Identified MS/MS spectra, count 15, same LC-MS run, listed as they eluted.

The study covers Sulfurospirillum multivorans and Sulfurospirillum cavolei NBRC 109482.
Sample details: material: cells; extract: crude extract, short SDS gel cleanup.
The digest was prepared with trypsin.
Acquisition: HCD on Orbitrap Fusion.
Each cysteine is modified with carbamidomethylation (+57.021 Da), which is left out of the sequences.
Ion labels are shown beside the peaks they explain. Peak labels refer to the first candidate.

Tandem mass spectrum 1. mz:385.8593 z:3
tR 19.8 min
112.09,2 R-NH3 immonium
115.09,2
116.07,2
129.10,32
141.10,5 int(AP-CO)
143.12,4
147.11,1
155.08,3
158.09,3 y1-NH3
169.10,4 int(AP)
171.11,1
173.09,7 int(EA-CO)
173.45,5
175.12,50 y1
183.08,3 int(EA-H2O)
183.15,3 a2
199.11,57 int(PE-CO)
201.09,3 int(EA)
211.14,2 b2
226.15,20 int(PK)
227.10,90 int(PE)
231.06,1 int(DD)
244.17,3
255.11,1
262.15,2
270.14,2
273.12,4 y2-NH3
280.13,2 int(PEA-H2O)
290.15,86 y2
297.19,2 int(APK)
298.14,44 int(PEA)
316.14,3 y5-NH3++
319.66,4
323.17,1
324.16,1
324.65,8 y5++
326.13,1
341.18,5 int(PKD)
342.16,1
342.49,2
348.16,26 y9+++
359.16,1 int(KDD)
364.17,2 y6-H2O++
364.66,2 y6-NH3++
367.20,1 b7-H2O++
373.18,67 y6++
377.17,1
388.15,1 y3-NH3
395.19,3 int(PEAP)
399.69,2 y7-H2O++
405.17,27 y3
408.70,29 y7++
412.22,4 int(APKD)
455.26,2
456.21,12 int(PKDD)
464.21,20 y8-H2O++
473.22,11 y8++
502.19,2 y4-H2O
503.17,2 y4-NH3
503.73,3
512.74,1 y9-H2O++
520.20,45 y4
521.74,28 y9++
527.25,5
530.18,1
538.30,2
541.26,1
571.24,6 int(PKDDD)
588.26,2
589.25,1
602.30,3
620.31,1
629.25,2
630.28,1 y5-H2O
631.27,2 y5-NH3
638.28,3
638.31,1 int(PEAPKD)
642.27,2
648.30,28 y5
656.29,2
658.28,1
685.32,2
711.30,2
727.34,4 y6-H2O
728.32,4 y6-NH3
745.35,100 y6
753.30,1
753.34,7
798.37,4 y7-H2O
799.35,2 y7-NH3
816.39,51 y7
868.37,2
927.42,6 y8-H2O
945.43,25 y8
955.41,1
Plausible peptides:
1. IPEAPKDDDR (prob. 99%)
Source protein: FeS oxidoreductase (SMUL_2096, A0AA86AMG8)
Protein's organism: Sulfurospirillum multivorans
Observed mass: 1154.556 Da

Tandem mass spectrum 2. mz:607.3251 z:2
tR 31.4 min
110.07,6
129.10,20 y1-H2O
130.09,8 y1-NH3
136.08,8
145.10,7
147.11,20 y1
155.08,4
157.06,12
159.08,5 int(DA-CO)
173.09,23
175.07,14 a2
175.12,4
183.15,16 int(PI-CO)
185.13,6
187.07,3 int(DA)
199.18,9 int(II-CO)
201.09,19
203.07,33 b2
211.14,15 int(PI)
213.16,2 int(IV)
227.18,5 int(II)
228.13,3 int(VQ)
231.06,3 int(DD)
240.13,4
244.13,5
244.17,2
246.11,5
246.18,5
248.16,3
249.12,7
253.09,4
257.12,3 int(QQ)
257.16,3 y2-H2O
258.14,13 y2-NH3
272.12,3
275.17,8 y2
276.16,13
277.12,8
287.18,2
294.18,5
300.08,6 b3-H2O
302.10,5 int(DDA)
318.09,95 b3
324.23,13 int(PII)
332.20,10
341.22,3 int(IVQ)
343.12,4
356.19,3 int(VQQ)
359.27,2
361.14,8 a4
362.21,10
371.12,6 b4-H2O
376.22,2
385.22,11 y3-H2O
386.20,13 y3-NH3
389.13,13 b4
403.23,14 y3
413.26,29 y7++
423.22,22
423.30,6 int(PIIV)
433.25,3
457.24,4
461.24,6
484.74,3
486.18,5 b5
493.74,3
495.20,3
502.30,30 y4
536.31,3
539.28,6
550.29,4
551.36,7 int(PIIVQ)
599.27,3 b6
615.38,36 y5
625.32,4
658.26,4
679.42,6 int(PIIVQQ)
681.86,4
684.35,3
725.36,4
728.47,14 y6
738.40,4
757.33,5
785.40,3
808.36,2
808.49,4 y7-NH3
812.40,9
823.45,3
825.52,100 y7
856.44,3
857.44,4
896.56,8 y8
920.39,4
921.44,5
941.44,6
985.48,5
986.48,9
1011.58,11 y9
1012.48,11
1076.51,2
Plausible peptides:
1. SDDAPIIVQQK (prob. 99%)
Source protein: Recombinase-like protein (SMUL_0140, A0AA86AKU3)
Protein's organism: Sulfurospirillum multivorans
Observed mass: 1212.636 Da
Probable second peptide in the scan: AEAESWYQTK, 2+, precursor 606.78. Ions: b2 201.09, y2 248.16, b3 272.12, y3 376.22, y4 539.28, y5 725.36, y6 812.40, y7 941.44, y8 1012.48

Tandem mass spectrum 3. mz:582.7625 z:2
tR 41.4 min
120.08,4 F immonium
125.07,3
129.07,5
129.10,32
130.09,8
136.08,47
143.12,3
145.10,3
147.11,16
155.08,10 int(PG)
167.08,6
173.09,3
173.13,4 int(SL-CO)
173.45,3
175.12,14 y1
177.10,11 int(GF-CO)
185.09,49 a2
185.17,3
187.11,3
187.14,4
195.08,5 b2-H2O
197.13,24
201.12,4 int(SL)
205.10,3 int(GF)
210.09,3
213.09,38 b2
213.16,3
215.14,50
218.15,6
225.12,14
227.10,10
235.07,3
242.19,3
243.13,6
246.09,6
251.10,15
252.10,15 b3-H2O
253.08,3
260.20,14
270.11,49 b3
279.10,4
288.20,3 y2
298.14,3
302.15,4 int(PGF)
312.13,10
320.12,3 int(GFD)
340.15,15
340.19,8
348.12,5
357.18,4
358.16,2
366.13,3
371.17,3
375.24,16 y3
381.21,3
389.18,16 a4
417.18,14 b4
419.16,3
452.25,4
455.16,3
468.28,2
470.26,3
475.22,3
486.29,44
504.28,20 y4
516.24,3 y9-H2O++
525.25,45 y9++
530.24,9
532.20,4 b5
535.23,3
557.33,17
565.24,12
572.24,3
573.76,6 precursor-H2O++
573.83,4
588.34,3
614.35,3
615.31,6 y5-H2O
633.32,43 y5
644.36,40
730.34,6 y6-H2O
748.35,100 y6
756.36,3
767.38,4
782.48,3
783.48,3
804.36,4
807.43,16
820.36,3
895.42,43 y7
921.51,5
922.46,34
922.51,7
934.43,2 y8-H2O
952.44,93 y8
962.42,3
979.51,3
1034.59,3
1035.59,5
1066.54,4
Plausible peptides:
1. DPGFDEESLR (prob. 99%)
Source protein: Nucleoside triphosphate pyrophosphatase (SMUL_2306, A0AA86ANB6)
Protein's organism: Sulfurospirillum multivorans
Observed mass: 1163.510 Da
Probable second peptide in the scan: EIDYSAPELK, 2+, precursor 582.79. Ions: y1 147.11, b2 243.13, y2 260.20, b3 358.16, y4 486.29, y5 557.33, y6 644.36, y7 807.43, y8 922.46

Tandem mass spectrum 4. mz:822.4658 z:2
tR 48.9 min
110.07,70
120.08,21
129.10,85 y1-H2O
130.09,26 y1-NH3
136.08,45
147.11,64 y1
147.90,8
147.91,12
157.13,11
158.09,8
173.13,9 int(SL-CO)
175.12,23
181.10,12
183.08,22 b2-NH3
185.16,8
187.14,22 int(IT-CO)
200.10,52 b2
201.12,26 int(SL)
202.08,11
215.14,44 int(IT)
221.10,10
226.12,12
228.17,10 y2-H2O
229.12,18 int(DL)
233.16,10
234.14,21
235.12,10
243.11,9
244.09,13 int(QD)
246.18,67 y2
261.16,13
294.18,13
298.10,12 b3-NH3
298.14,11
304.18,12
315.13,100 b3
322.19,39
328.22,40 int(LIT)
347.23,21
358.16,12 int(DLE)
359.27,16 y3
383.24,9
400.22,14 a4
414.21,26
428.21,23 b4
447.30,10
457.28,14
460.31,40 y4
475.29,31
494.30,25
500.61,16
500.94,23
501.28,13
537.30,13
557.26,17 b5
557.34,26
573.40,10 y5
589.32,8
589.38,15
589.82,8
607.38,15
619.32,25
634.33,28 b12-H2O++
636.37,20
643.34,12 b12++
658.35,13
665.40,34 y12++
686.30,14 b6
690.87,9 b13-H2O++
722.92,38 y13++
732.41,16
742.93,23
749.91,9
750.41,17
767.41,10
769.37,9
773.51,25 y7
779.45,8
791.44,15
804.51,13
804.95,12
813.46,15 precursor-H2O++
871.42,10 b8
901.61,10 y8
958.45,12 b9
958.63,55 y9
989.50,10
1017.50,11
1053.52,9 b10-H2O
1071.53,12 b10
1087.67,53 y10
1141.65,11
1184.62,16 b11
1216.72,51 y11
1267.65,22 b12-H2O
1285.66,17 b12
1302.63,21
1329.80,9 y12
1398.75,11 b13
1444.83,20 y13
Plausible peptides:
1. AQDLEEGKSLITIVK (prob. 99%)
Source protein: SirA-like domain-containing protein (SMUL_2857, A0AA86AP47)
Protein's organism: Sulfurospirillum multivorans
Observed mass: 1642.917 Da

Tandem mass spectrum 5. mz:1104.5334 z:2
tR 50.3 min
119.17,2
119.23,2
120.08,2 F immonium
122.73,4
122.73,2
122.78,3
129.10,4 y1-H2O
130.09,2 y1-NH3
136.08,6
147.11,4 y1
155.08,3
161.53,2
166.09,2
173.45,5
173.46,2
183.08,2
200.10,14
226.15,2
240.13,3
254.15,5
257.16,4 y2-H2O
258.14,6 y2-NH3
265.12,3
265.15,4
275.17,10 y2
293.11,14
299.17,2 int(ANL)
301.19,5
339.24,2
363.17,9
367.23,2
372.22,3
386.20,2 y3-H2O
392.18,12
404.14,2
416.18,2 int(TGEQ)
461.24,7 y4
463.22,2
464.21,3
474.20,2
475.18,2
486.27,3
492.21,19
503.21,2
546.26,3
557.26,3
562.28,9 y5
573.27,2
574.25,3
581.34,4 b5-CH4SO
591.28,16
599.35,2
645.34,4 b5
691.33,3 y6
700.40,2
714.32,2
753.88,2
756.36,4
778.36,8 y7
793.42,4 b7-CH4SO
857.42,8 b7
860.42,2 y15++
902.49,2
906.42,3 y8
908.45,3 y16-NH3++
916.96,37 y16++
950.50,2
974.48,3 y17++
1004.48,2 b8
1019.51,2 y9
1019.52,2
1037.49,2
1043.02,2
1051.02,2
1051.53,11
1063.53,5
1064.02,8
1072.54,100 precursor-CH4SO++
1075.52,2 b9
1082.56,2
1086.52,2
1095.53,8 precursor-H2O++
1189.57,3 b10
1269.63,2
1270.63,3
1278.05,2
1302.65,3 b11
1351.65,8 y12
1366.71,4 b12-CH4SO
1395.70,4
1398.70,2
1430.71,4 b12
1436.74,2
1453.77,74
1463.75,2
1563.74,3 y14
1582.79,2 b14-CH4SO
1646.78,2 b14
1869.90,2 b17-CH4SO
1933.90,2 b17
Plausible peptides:
1. LM(ox)DIRPDFANLQSETGEQK (prob. 99%)
Observed mass: 2207.052 Da

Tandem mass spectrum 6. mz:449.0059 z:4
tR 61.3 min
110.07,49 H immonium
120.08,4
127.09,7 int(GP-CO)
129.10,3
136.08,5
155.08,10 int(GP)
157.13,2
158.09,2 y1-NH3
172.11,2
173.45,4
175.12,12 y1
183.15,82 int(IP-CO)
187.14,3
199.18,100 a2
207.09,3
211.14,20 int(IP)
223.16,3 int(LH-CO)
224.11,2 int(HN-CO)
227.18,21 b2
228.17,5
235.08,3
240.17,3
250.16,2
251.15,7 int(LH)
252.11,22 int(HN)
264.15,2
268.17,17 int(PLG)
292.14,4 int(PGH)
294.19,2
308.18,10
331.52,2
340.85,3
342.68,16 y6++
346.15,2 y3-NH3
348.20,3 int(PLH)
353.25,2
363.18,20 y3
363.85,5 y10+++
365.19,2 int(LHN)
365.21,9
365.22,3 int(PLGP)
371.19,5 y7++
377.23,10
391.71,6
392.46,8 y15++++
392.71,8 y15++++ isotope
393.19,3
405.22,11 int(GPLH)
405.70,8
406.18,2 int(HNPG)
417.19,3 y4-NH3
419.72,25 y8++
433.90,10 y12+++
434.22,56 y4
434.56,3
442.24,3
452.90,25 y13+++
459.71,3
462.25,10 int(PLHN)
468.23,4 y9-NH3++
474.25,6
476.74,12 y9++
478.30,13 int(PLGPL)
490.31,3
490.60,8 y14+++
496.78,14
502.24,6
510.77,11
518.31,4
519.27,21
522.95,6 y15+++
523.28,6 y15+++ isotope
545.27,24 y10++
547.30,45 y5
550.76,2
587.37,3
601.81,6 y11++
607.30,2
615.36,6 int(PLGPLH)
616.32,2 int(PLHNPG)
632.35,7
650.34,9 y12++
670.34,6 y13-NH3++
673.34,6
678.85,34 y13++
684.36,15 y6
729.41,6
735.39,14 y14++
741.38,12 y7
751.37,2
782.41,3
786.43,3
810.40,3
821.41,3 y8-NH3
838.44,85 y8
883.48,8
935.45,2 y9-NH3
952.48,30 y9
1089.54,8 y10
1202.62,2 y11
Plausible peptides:
1. LIPLGPLHNPGHLAGMR (prob. 99%)
Source protein: Acetate kinase (ackA, A0AA86ALM5)
Protein's organism: Sulfurospirillum multivorans
Observed mass: 1791.994 Da

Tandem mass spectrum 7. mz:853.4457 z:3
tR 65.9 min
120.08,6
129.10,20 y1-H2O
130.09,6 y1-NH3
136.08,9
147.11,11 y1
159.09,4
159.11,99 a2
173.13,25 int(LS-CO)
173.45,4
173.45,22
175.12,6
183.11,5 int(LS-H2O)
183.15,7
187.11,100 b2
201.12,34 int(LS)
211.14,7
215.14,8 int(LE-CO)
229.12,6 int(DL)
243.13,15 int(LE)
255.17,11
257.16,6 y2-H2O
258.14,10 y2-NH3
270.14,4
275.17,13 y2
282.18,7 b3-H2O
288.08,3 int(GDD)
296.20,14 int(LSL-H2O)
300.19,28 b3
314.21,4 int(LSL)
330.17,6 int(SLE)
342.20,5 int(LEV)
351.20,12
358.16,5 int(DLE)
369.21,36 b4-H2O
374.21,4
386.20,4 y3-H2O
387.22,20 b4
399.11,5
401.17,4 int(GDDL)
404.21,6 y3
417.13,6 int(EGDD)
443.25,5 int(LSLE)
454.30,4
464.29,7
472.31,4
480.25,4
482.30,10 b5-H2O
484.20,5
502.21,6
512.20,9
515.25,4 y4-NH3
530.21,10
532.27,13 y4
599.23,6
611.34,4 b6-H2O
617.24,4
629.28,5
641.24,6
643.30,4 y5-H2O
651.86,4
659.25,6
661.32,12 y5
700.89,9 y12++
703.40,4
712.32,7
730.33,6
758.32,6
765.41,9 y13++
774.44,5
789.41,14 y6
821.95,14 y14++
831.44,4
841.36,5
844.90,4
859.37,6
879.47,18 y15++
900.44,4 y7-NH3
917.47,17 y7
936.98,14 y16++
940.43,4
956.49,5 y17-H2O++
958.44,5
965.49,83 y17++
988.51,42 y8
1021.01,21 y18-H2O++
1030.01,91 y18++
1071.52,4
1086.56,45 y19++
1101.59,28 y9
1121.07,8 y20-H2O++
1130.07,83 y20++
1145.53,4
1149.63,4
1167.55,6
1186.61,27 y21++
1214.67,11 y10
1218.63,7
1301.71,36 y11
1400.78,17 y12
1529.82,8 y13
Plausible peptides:
1. SVLSLEGDDLEVSLLAQKEQEQK (prob. 99%)
Source protein: 3'-5' exonuclease (SMUL_2489, A0AA86ANG6)
Protein's organism: Sulfurospirillum multivorans
Observed mass: 2557.315 Da

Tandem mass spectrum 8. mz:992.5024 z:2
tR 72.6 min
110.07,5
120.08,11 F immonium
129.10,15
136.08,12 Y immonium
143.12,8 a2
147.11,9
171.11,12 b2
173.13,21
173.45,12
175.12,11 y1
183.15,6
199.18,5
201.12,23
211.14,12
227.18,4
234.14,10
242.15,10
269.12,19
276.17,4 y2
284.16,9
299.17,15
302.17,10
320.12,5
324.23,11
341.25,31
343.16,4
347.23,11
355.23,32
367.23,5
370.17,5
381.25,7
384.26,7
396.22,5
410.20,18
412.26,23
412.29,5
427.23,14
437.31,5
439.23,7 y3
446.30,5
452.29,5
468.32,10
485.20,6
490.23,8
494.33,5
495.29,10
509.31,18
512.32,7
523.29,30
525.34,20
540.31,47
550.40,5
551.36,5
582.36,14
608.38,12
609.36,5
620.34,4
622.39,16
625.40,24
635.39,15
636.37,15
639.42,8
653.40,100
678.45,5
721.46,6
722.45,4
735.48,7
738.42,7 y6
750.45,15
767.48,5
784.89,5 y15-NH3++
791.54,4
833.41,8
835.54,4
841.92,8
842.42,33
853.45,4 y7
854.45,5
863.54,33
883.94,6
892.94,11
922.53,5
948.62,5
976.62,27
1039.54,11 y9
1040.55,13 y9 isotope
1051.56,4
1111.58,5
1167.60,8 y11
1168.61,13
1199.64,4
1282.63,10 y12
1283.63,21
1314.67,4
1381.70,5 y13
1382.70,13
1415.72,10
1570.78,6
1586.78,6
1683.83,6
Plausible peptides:
1. AVIDGFVDGASVDSIVYTR (prob. 90%)
Source protein: Periplasmic binding protein (SMUL_3144, A0AA86E0Z6)
Protein's organism: Sulfurospirillum multivorans
Observed mass: 1982.990 Da

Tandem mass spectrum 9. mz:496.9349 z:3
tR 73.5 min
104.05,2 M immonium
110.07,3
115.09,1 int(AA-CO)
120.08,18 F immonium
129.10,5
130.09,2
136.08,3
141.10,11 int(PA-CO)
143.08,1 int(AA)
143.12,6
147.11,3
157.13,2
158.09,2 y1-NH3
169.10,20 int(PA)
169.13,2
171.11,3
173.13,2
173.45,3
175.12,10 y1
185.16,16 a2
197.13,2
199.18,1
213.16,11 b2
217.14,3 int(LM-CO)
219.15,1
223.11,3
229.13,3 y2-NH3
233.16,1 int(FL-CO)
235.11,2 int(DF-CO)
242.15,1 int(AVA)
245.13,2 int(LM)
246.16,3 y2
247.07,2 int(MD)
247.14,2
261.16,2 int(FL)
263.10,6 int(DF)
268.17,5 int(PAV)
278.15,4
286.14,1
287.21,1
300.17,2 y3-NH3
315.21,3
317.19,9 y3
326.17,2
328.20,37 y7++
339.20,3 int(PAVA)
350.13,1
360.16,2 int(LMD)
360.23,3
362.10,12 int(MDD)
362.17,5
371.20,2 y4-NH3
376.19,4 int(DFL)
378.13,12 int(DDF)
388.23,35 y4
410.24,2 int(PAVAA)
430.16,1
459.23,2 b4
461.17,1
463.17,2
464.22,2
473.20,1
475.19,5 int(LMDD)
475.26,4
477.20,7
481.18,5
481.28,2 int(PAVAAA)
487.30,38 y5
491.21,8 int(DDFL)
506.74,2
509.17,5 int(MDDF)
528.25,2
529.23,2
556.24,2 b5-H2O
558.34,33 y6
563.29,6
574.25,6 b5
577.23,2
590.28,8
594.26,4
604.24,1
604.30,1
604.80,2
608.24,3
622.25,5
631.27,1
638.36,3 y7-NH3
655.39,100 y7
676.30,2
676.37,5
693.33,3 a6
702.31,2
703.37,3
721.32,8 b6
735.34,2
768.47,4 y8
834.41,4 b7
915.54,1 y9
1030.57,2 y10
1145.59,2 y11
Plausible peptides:
1. VLMDDFLPAVAAAR (prob. 99%)
Source protein: Oxaloacetate decarboxylase alpha chain (SMUL_0789, A0AA86E1R8)
Protein's organism: Sulfurospirillum multivorans
Observed mass: 1487.783 Da
Probable second peptide in the scan: AVMEEAALIVADMK, 3+, precursor 497.59. Ions: y1 147.11, b2 171.11, y2 278.15, y4 464.22, y5 563.29, b6 631.27, y6 676.37, b7 702.31

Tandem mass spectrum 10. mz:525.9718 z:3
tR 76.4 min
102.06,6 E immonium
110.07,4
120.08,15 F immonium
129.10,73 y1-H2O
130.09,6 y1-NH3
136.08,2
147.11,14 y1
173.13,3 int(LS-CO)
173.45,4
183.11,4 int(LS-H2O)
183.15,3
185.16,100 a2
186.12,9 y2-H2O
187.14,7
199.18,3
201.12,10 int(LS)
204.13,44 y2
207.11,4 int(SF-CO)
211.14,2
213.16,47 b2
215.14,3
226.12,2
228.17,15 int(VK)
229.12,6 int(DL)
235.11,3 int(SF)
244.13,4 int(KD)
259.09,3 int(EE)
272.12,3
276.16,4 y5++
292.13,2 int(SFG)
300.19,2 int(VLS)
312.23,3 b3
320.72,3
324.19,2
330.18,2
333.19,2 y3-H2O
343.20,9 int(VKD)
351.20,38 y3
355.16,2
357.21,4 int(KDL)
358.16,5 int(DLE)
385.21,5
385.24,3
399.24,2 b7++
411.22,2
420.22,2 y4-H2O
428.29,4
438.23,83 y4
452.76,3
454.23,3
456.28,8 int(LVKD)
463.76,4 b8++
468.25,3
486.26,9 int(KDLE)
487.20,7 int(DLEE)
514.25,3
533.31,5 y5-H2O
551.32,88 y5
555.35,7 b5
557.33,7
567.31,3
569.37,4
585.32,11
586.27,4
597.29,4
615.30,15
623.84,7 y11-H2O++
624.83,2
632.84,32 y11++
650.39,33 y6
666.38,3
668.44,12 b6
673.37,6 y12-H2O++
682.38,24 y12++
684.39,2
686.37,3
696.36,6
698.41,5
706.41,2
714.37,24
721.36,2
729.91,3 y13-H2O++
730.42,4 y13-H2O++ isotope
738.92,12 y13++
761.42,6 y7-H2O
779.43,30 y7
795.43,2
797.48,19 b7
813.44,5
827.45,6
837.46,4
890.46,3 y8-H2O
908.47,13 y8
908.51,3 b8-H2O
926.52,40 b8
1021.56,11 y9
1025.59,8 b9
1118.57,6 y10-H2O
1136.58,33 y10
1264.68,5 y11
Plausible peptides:
1. VLVKDLEEVLSFGK (prob. 99%)
Source protein: diguanylate cyclase (SMUL_0757, A0AA86AM56)
Protein's organism: Sulfurospirillum multivorans
Observed mass: 1574.894 Da

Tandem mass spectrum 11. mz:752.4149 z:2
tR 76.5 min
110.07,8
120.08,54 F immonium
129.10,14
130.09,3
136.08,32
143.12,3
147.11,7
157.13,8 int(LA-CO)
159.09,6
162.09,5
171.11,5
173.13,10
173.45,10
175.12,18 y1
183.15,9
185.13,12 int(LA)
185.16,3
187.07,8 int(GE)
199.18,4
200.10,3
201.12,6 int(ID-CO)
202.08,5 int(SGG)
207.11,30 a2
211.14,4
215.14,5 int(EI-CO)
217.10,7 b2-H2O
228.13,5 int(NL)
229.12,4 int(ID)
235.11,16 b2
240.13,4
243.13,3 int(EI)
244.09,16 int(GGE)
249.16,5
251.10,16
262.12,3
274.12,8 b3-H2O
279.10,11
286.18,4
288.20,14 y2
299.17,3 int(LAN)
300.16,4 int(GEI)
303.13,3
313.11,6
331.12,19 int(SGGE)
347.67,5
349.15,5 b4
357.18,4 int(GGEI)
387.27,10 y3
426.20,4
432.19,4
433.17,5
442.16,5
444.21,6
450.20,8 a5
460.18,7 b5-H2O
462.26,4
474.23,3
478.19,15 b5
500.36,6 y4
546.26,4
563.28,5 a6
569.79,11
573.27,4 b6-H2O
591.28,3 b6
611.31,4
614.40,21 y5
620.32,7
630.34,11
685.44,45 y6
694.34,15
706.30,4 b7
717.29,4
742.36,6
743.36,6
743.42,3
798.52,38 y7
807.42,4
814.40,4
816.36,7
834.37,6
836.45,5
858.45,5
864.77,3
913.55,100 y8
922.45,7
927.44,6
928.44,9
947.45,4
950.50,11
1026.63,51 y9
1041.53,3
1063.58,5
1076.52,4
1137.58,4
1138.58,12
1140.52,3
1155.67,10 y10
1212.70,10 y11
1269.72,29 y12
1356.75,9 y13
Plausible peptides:
1. FSGGEIDLANLVLR (prob. 99%)
Observed mass: 1502.815 Da

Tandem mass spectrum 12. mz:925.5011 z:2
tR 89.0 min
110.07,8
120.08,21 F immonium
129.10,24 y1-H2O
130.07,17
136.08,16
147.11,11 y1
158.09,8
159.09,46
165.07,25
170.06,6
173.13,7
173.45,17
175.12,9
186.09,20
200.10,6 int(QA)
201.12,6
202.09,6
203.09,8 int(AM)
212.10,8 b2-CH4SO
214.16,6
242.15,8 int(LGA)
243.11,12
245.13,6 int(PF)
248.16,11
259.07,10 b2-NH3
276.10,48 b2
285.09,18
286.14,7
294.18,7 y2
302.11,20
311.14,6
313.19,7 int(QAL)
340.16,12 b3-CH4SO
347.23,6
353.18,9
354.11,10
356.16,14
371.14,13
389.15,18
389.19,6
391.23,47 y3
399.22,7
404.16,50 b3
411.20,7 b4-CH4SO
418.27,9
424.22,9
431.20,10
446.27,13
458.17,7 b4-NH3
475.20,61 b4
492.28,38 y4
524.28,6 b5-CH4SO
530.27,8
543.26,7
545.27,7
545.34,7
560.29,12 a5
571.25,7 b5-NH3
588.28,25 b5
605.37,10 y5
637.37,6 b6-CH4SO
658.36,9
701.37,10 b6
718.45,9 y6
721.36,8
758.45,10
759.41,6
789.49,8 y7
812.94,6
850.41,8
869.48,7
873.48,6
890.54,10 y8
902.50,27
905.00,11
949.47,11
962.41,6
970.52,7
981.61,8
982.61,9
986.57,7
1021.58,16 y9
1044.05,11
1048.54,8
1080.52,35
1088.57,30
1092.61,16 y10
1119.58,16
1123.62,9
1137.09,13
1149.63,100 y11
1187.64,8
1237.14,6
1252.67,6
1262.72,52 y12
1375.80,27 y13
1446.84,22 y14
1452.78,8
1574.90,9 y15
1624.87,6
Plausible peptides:
1. M(ox)QQALLGAMTALITPFK (prob. 99%)
Source protein: 4-hydroxy-tetrahydrodipicolinate synthase (dapA, A0AA86DZF3)
Protein's organism: Sulfurospirillum multivorans
Observed mass: 1848.988 Da
Probable second peptide in the scan: WDSLGEFMALTASLEHLDNVVGNKK, 3+, precursor 925.47. Ions: b2 302.11, b3 389.15, y4 446.27, y5 545.34, y7 758.45, y8 873.48, y9 986.57, y10 1123.62, y11 1252.67, y13 1452.78, y15 1624.87

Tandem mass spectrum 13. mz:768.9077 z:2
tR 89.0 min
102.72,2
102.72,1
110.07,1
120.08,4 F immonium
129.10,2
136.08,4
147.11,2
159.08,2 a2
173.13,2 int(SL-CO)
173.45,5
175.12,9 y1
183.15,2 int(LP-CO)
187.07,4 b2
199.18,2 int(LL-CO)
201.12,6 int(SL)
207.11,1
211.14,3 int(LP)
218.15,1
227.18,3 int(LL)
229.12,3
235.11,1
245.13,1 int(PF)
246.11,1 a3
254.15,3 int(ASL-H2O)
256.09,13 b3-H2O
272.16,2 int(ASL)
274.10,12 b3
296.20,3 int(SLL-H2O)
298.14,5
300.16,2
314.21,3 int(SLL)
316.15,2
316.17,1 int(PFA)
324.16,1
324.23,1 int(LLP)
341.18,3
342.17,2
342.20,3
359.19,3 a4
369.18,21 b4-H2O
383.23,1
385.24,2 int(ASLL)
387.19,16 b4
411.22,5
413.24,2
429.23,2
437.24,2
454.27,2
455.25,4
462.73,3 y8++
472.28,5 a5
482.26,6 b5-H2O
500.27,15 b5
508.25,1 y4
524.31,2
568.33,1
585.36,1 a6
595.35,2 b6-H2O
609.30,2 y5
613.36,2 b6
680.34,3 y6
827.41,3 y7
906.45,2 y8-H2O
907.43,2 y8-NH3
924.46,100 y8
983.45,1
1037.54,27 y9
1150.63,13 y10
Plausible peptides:
1. DASLLLPFATFADR (prob. 99%)
Source protein: DUF748 domain-containing protein (SMUL_0243, A0AA86AIY0)
Protein's organism: Sulfurospirillum multivorans
Observed mass: 1535.801 Da

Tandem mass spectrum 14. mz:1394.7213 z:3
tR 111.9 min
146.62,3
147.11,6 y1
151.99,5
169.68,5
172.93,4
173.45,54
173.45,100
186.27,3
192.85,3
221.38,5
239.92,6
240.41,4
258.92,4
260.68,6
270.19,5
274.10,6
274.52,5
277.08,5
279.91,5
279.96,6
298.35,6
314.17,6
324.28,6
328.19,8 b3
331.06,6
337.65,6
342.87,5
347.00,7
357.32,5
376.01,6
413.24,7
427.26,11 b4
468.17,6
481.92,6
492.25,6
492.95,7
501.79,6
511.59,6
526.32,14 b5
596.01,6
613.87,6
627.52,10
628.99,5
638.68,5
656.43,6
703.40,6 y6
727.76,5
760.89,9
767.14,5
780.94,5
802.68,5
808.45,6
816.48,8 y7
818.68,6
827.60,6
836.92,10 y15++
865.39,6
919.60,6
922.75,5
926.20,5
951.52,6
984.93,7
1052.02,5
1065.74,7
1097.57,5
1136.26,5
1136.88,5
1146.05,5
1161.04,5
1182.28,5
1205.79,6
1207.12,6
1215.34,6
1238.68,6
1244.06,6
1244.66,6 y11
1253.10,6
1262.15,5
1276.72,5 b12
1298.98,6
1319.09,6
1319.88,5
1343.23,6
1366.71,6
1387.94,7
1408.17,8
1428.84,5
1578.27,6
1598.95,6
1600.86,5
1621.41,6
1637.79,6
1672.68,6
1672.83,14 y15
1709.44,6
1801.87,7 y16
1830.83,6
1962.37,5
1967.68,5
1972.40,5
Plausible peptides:
1. IVDVVPVQSPLETLETSSLMELEPDESGEEILDSLLQK (prob. 90%)
Source protein: ATP synthase gamma chain (atpG, A0AA86DZ01)
Protein's organism: Sulfurospirillum multivorans
Observed mass: 4181.142 Da

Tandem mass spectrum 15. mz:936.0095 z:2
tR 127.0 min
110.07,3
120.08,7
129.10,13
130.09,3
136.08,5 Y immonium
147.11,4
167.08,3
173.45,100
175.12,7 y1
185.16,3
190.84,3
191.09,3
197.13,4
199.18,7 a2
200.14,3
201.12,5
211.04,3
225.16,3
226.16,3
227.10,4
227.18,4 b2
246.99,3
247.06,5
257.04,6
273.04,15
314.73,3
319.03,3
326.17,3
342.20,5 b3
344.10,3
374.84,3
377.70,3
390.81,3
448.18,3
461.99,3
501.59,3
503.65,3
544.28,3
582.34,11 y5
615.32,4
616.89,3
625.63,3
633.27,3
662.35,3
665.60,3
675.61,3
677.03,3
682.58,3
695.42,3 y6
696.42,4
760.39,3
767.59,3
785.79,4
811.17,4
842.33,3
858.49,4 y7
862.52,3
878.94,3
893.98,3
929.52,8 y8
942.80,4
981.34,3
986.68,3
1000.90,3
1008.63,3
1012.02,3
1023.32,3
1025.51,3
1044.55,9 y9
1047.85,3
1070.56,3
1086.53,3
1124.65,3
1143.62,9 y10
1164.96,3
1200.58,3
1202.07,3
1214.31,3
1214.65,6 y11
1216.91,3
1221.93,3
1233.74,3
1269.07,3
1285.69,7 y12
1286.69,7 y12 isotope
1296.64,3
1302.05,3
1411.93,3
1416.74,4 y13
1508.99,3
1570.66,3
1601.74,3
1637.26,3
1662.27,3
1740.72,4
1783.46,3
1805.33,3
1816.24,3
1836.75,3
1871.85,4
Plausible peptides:
1. ILDLMAAVDAYIPNPVR (prob. 99%)
Source protein: Elongation factor Tu (tuf, A0AA86DX87)
Protein's organism: Sulfurospirillum multivorans
Observed mass: 1870.004 Da